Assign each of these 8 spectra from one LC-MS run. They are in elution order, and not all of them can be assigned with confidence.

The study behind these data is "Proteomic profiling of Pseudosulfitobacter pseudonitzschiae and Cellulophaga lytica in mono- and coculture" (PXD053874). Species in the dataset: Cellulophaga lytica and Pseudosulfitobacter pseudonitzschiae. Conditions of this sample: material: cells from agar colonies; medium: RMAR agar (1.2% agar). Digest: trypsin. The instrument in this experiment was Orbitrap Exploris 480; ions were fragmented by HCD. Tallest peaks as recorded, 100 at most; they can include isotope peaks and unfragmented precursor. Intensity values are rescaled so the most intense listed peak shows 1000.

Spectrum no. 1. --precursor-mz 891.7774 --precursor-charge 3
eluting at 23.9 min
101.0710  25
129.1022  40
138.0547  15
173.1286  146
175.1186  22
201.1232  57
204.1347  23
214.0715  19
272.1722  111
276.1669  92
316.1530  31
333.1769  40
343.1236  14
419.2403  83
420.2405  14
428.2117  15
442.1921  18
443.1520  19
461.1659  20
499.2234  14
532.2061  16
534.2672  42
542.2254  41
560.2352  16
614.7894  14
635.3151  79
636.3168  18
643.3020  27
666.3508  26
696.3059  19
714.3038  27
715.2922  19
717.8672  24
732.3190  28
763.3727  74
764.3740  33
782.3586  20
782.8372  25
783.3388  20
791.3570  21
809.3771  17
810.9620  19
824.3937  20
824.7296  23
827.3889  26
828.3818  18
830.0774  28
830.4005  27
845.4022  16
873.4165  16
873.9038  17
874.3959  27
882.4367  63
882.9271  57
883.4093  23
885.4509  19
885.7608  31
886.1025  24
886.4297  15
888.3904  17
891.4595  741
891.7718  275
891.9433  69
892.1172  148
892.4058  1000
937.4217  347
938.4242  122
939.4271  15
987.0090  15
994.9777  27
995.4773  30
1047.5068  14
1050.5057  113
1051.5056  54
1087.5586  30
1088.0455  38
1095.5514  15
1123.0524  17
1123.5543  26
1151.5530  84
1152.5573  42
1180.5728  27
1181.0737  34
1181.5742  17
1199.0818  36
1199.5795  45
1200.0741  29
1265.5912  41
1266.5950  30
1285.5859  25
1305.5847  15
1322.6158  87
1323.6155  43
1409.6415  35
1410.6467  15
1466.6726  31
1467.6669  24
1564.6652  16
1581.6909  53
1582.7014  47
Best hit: ALQDAGKSFEVQIGPDKGHTAMDTR picked at isotope +1, confident
Mods: none | Molecular formula: C113H182N34O39S | Intensity explained: 13% | Bonds covered: 9 of 24 | Measured neutral mass: 2672.310 Da (M+1 peak)
Matched peaks: 101.07 imm. Q, 175.12 y1, 276.17 y2, 428.21 b4, 614.79 y11 2+, 643.30 y12 2+, 666.35 b7-H2O, 885.45 prec-H2O 3+, 885.76 prec-NH3 3+, 886.10 prec-NH3 3+ isotope, 886.43 prec-NH3 3+ 2nd isotope, 888.39 y8, 994.98 y18 2+, 995.48 y18 2+ isotope, 1047.51 b10, 1050.51 y19-NH3 2+, 1123.05 y21 2+, 1123.55 y21 2+ isotope, 1180.57 y22 2+, 1181.07 y22 2+ isotope, 1181.57 y22 2+ 2nd isotope, 1199.08 b23 2+, 1199.58 b23 2+ isotope, 1200.07 b23 2+ 2nd isotope, 1285.59 y12

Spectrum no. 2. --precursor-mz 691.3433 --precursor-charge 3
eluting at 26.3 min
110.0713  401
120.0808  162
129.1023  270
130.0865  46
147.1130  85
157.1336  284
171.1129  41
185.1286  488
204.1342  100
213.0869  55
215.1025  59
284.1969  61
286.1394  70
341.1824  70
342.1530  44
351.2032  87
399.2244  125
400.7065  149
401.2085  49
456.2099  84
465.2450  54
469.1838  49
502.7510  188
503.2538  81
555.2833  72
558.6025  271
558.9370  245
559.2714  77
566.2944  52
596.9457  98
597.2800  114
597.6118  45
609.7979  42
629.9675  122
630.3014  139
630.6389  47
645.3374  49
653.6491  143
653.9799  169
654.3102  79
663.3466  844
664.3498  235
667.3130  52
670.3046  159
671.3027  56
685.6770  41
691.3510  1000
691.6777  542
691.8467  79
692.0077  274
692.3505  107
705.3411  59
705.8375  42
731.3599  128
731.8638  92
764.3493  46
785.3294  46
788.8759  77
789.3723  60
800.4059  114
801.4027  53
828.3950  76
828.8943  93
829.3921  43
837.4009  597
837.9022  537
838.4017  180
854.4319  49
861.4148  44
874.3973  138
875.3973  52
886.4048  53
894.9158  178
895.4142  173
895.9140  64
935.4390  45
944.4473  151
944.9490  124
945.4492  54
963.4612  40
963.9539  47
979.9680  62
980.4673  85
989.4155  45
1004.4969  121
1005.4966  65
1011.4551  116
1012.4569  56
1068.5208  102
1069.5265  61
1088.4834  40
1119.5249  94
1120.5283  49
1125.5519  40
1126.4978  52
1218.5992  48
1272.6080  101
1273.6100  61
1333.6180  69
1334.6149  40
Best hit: LAVDPDKDVDGFHPTNFGK, confident
Mods: none | Molecular formula: C93H138N24O30 | Error: +3.4 ppm | Intensity explained: 74% | Bonds covered: 18 of 18 | Measured neutral mass: 2071.008 Da
Matched peaks: 110.07 imm. H, 120.08 imm. F, 129.10 y1-H2O, 130.09 y1-NH3, 147.11 y1, 157.13 a2, 171.11 int. AV, 185.13 b2, 204.13 y2, 213.09 int. DP, 215.10 int. VD, 284.20 b3, 286.14 int. AVD, 341.18 int. PDK, 351.20 y3, 399.22 b4, 400.71 y7 2+, 401.21 y7 2+ isotope, 456.21 int. DPDK, 465.25 y4, 502.75 y9 2+, 503.25 y9 2+ isotope, 566.29 y5, 596.95 y16 3+, 597.28 y16 3+ isotope, 597.61 y16 3+ 2nd isotope, 609.80 y11 2+, 629.97 y17 3+, 630.30 y17 3+ isotope, 630.64 y17 3+ 2nd isotope, 645.34 y6-H2O, 653.65 y18 3+, 653.98 y18 3+ isotope, 654.31 y18 3+ 2nd isotope, 663.35 y6, 664.35 y6 isotope, 667.31 y12 2+, 670.30 int. PDKDVD, 671.30 int. PDKDVD isotope, 705.34 b13 2+, 705.84 b13 2+ isotope, 731.36 y13 2+, 731.86 y13 2+ isotope, 788.88 y14 2+, 789.37 y14 2+ isotope, 800.41 y7, 801.40 y7 isotope, 828.40 y15-H2O 2+, 828.89 y15-NH3 2+, 829.39 y15-NH3 2+ isotope, 837.40 y15 2+, 837.90 y15 2+ isotope, 838.40 y15 2+ 2nd isotope, 854.43 b8, 861.41 b16 2+, 886.40 y16-NH3 2+, 894.92 y16 2+, 895.41 y16 2+ isotope, 895.91 y16 2+ 2nd isotope, 935.44 y17-H2O 2+, 944.45 y17 2+, 944.95 y17 2+ isotope, 945.45 y17 2+ 2nd isotope, 963.46 b18 2+, 979.97 y18 2+, 980.47 y18 2+ isotope, 1004.50 y9, 1005.50 y9 isotope, 1068.52 b10, 1069.53 b10 isotope, 1119.52 y10, 1120.53 y10 isotope, 1125.55 b11, 1218.60 y11, 1272.61 b12, 1273.61 b12 isotope, 1333.62 y12, 1334.61 y12 isotope

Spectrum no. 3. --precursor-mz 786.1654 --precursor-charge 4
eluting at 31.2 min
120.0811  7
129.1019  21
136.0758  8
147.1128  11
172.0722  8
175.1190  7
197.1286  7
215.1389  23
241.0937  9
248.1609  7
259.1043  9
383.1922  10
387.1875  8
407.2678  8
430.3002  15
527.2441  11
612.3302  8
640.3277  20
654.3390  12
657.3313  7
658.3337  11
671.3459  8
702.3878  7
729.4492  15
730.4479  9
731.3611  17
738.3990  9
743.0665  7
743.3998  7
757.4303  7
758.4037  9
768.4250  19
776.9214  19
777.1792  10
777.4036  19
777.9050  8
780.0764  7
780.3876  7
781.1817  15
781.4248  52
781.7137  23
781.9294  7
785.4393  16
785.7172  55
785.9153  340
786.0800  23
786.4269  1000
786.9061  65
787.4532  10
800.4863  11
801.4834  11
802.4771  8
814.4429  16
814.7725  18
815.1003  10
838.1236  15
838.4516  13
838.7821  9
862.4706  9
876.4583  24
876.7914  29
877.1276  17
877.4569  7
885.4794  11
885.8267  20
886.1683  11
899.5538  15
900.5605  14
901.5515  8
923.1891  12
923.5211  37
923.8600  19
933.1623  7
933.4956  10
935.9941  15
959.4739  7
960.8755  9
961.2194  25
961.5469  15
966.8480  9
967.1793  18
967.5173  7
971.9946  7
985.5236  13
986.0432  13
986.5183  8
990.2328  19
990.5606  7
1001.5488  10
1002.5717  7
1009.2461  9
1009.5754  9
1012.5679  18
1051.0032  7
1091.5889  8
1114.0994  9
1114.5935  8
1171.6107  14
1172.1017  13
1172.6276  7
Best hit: EITGLDAVDGSIVFHAGTKLDGNKVVTNGGR picked at isotope +1, confident
Mods: none | Molecular formula: C135H222N40O46 | Intensity explained: 29% | Bonds covered: 14 of 30 | Measured neutral mass: 3140.632 Da (M+1 peak)
Matched peaks: 120.08 imm. F, 175.12 y1, 215.14 a2, 383.19 b4-H2O, 387.19 int. TGLD, 702.39 y7, 743.07 y22 3+, 743.40 y22 3+ isotope, 758.40 y15 2+, 781.42 y23 3+, 785.92 prec 4+, 814.44 y24 3+, 814.77 y24 3+ isotope, 815.10 y24 3+ 2nd isotope, 838.12 y25 3+, 838.45 y25 3+ isotope, 838.78 y25 3+ 2nd isotope, 862.47 y17 2+, 876.46 y26 3+, 876.79 y26 3+ isotope, 877.13 y26 3+ 2nd isotope, 877.46 y26 3+ 3rd isotope, 933.16 y28 3+, 933.50 y28 3+ isotope, 935.99 y18 2+, 966.85 y29 3+, 967.18 y29 3+ isotope, 967.52 y29 3+ 2nd isotope, 985.52 y19 2+, 1001.55 y10, 1114.10 y22 2+, 1114.59 y22 2+ isotope, 1171.61 y23 2+

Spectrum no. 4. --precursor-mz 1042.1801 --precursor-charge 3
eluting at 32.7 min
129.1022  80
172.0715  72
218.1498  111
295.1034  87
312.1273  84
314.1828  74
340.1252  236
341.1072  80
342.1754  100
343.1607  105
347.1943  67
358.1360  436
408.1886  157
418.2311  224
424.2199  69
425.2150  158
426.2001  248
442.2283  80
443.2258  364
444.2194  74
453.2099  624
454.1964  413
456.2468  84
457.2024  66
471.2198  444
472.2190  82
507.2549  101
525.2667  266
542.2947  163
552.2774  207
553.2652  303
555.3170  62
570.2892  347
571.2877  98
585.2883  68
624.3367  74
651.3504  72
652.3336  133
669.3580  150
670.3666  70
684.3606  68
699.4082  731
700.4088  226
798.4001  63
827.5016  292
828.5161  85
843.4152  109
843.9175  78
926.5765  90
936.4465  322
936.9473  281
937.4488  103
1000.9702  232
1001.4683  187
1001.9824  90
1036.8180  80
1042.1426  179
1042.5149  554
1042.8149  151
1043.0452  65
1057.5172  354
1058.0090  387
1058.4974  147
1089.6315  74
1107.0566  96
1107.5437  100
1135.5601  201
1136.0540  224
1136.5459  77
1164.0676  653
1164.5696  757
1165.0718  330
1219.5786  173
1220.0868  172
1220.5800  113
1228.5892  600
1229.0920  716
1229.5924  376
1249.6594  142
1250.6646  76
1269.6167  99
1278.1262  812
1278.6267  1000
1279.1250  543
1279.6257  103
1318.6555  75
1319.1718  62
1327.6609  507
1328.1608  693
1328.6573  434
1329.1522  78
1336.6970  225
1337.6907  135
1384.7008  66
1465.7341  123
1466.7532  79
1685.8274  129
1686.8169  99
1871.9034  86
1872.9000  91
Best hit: EGGNIVVEGGVLEGEGYESGCYVKPAIAEAK, fairly confident
Measured neutral mass: 3123.518 Da
Matched peaks: 129.10 y1-H2O, 172.07 int. GN, 218.15 y2, 340.13 b4-H2O, 341.11 b4-NH3, 342.18 int. GGNI, 343.16 int. VEGG, 347.19 y3, 358.14 b4, 418.23 y4, 443.23 a5, 453.21 b5-H2O, 454.20 b5-NH3, 471.22 b5, 472.22 b5 isotope, 542.29 a6, 552.28 b6-H2O, 553.27 b6-NH3, 570.29 b6, 571.29 b6 isotope, 651.35 b7-H2O, 652.33 b7-NH3, 669.36 b7, 670.37 b7 isotope, 699.41 y7, 700.41 y7 isotope, 798.40 b8, 827.50 y8, 843.42 y16 2+, 843.92 y16 2+ isotope, 926.58 y9, 936.45 y18 2+, 936.95 y18 2+ isotope, 937.45 y18 2+ 2nd isotope, 1000.97 y19 2+, 1001.47 y19 2+ isotope, 1057.52 y20 2+, 1089.63 y10, 1107.06 y21 2+, 1135.56 y22 2+, 1136.05 y22 2+ isotope, 1136.55 y22 2+ 2nd isotope, 1164.07 y23 2+, 1164.57 y23 2+ isotope, 1165.07 y23 2+ 2nd isotope, 1219.58 y24-H2O 2+, 1220.09 y24-H2O 2+ isotope, 1220.58 y24-H2O 2+ 2nd isotope, 1228.59 y24 2+, 1229.09 y24 2+ isotope, 1229.59 y24 2+ 2nd isotope, 1249.66 y12, 1250.66 y12 isotope, 1269.62 y25-NH3 2+, 1278.13 y25 2+, 1278.63 y25 2+ isotope, 1279.13 y25 2+ 2nd isotope, 1279.63 y25 2+ 3rd isotope, 1318.66 y26-H2O 2+, 1327.66 y26 2+, 1328.16 y26 2+ isotope, 1328.66 y26 2+ 2nd isotope, 1329.15 y26 2+ 3rd isotope, 1336.70 y13, 1337.69 y13 isotope, 1465.73 y14, 1685.83 y16, 1686.82 y16 isotope, 1871.90 y18, 1872.90 y18 isotope

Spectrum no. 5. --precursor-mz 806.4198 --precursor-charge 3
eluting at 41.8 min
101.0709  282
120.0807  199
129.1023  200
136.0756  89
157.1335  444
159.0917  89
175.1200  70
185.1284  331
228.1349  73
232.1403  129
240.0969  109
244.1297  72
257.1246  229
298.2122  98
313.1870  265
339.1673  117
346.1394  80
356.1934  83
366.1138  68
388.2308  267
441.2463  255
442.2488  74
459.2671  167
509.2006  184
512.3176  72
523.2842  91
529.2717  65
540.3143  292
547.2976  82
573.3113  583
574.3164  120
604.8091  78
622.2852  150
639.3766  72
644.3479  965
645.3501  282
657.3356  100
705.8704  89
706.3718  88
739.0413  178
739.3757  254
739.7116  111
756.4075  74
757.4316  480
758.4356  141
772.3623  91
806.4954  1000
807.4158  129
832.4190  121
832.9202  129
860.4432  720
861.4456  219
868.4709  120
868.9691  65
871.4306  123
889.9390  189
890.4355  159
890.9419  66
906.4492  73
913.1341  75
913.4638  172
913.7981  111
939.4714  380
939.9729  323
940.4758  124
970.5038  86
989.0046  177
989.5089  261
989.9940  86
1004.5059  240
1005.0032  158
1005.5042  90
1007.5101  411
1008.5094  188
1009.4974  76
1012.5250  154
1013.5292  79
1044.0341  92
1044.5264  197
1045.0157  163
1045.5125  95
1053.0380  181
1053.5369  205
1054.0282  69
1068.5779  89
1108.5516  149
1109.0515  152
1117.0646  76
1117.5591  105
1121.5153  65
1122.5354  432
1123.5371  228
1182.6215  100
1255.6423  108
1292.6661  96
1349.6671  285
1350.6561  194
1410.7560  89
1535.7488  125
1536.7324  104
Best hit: AIQQVVDKWGGLDFCIANAGVGR, fairly confident
Measured neutral mass: 2416.238 Da
Matched peaks: 101.07 imm. Q, 120.08 imm. F, 157.13 a2, 159.09 imm. W, 175.12 y1, 185.13 b2, 228.13 int. QV, 232.14 y2, 244.13 int. DK, 257.12 int. QQ, 313.19 b3, 356.19 int. QQV, 366.11 int. DFC, 388.23 y4, 441.25 b4, 442.25 b4 isotope, 459.27 y5, 512.32 a5, 523.28 b5-NH3, 540.31 b5, 573.31 y6, 574.32 y6 isotope, 639.38 b6, 644.35 y7, 645.35 y7 isotope, 705.87 b13 2+, 706.37 b13 2+ isotope, 757.43 y8, 758.44 y8 isotope, 832.42 y16 2+, 832.92 y16 2+ isotope, 860.44 y9, 861.45 y9 isotope, 889.94 y17 2+, 890.44 y17 2+ isotope, 890.94 y17 2+ 2nd isotope, 939.47 y18 2+, 939.97 y18 2+ isotope, 940.48 y18 2+ 2nd isotope, 989.00 y19 2+, 989.51 y19 2+ isotope, 1007.51 y10, 1008.51 y10 isotope, 1044.03 b20 2+, 1044.53 y20-NH3 2+, 1053.04 y20 2+, 1053.54 y20 2+ isotope, 1068.58 b9, 1108.55 y21-NH3 2+, 1109.05 y21-NH3 2+ isotope, 1117.06 y21 2+, 1117.56 y21 2+ isotope, 1122.54 y11, 1123.54 y11 isotope, 1182.62 b11, 1349.67 y14, 1410.76 b13, 1535.75 y15

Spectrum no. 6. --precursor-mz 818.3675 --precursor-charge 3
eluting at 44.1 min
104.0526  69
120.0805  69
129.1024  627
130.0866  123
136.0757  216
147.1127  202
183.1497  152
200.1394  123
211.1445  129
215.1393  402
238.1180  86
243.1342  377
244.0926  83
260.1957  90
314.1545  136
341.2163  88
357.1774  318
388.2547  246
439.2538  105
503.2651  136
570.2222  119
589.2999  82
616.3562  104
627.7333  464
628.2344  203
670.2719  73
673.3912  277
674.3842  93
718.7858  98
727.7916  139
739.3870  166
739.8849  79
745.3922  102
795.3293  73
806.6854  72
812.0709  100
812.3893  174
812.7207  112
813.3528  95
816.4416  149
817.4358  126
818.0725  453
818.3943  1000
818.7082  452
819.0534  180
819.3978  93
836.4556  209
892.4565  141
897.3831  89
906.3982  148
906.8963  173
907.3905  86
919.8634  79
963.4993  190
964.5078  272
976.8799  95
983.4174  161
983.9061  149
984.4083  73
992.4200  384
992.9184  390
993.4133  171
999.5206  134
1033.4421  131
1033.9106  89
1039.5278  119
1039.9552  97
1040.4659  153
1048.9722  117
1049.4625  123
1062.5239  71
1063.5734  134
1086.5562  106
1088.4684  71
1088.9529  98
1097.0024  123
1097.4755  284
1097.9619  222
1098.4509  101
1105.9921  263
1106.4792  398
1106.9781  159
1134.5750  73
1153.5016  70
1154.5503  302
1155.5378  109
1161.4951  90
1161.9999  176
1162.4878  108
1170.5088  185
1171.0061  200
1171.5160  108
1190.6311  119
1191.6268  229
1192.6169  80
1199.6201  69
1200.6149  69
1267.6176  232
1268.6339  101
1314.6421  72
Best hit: IENLGDWSADDLSYYGLDGAIK plus a calcium ion in place of two protons (+37.947 Da), site not determined, fairly confident
Measured neutral mass: 2452.081 Da
Matched peaks: 129.10 y1-H2O, 130.09 y1-NH3, 136.08 imm. Y, 147.11 y1, 215.14 a2, 243.13 b2, 244.09 int. DGA, 260.20 y2, 357.18 b3, 388.25 y4, 616.36 y6, 673.39 y7, 813.35 y15 2+, 836.46 y8, 897.38 y16-H2O 2+, 906.40 y16 2+, 906.90 y16 2+ isotope, 907.39 y16 2+ 2nd isotope, 983.42 y18-H2O 2+, 983.91 y18-NH3 2+, 984.41 y18-NH3 2+ isotope, 992.42 y18 2+, 992.92 y18 2+ isotope, 993.41 y18 2+ 2nd isotope, 999.52 y9, 1039.96 y19-H2O 2+, 1040.47 y19-NH3 2+, 1048.97 y19 2+, 1086.56 y10, 1097.48 y20-NH3 2+, 1105.99 y20 2+, 1161.50 y21-H2O 2+, 1162.00 y21-NH3 2+, 1170.51 y21 2+, 1171.01 y21 2+ isotope, 1171.52 y21 2+ 2nd isotope, 1199.62 y11, 1200.61 y11 isotope, 1314.64 y12

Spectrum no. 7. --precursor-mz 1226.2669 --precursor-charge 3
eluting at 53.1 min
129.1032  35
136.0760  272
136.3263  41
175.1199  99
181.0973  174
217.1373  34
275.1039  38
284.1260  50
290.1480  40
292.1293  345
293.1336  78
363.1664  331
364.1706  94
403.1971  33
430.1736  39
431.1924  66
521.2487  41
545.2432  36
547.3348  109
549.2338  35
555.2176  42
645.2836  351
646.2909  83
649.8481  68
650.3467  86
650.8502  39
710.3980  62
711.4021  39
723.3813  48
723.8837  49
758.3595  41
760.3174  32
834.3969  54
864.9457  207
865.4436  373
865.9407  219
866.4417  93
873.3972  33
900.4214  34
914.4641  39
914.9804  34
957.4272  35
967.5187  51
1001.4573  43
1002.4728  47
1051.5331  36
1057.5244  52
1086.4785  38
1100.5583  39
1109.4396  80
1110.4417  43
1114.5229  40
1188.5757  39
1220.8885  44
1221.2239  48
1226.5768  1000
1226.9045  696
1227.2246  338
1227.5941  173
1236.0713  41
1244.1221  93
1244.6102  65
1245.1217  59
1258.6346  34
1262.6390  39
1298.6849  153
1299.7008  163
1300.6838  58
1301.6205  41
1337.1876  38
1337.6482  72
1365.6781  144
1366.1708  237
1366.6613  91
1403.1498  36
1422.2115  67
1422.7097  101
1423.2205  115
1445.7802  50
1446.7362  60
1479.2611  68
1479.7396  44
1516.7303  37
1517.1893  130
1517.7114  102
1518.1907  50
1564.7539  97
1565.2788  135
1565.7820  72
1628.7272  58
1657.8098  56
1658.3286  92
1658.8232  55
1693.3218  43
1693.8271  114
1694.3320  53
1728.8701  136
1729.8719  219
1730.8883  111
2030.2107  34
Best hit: YQAWGDILGWC[+71.0371]LQEN[+0.9840]VPGEFPYASGLYPFKR, leaning / YQAWGDILGWC[+71.0371]LQ[+0.9840]ENVPGEFPYASGLYPFKR, doubtful
The peaks do not settle the modification site.
Measured neutral mass: 3675.779 Da
Matched peaks, assuming the first: 136.08 imm. Y, 175.12 y1, 275.10 b2-NH3, 284.13 int. PGE, 292.13 b2, 293.13 b2 isotope, 363.17 b3, 364.17 b3 isotope, 430.17 int. AWGD, 431.19 int. PGEF, 545.24 int. C[+71.0371]LQE, 547.33 y4, 649.85 y11 2+, 650.35 y11 2+ isotope, 650.85 y11 2+ 2nd isotope, 710.40 y5, 711.40 y5 isotope, 723.38 y12 2+, 723.88 y12 2+ isotope, 864.95 y15 2+, 865.44 y15 2+ isotope, 865.94 y15 2+ 2nd isotope, 866.44 y15 2+ 3rd isotope, 914.46 y16 2+, 967.52 y8, 1100.56 y19 2+, 1244.12 y21 2+, 1298.68 y11, 1365.68 y23 2+, 1366.17 y23 2+ isotope, 1366.66 y23 2+ 2nd isotope, 1422.21 y24 2+, 1422.71 y24 2+ isotope, 1423.22 y24 2+ 2nd isotope, 1445.78 y12, 1564.75 y27 2+, 1657.81 y28 2+, 1693.32 y29 2+, 1693.83 y29 2+ isotope, 1694.33 y29 2+ 2nd isotope, 1728.87 y15, 1729.87 y15 isotope, 1730.89 y15 2nd isotope

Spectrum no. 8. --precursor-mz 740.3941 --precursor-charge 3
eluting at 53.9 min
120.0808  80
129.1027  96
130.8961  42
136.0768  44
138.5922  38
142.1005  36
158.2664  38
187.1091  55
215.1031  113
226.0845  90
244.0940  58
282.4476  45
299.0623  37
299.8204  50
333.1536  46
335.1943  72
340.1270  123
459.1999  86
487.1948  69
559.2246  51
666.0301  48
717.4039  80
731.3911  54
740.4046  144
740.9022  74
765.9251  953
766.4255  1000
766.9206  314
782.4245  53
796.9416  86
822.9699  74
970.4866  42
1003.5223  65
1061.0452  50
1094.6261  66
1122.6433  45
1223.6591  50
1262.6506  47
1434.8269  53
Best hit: ENNFALPPIEEFEKLITSK, fairly confident
Mods: none | Molecular formula: C102H159N23O32 | Error: +3.7 ppm | Intensity explained: 68% | Bonds covered: 6 of 18 | Measured neutral mass: 2218.160 Da
Matched peaks: 120.08 imm. F, 129.10 y1-H2O, 226.08 b2-H2O, 244.09 b2, 335.19 y3, 340.13 b3-H2O, 487.19 b4-H2O, 559.22 b5-NH3, 717.40 y12 2+, 765.93 y13 2+, 766.43 y13 2+ isotope, 766.92 y13 2+ 2nd isotope, 1094.63 y9, 1223.66 y10